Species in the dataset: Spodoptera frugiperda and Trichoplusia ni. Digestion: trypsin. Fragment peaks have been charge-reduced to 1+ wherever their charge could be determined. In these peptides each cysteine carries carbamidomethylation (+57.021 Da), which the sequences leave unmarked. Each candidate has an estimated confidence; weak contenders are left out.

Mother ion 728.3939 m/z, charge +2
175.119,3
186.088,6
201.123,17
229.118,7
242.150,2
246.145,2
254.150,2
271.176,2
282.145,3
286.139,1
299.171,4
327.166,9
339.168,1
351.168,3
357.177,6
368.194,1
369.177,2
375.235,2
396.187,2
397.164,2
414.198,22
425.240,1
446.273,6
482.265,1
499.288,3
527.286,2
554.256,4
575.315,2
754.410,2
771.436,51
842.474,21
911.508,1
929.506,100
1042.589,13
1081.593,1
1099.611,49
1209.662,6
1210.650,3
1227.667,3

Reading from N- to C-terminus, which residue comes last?
Arginine (R)

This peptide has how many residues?
Length: 14 residues.

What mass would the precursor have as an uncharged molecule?
Taking the proton mass 1.00728 off the m/z and then multiplying by 2 gives 1454.773 Da.

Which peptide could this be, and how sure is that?
DLQGISAPVEATVR
Reliability: almost certain, 99%

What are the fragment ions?
929.506: y9
771.436: y7
1099.611: y11
414.198: b4
842.474: y8
201.123: a2
1042.589: y10
229.118: b2
357.177: b3
1209.662: y12-H2O
186.088: internal QG
446.273: y4
299.171: internal LQG
1227.667: y12
1210.650: y12-NH3
499.288: a5
175.119: y1
575.315: y5
396.187: b4-H2O
242.150: internal LQ
527.286: b5
754.410: y7-NH3
375.235: y3
1081.593: y11-H2O
339.168: b3-H2O

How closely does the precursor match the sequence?
Using the theoretical m/z of 728.3937, one obtains an error of +0.2 ppm.

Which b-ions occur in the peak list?
b2, b3, b4 and b5.

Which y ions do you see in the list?
y1, y3, y4, y5, y7, y8, y9, y10, y11 and y12.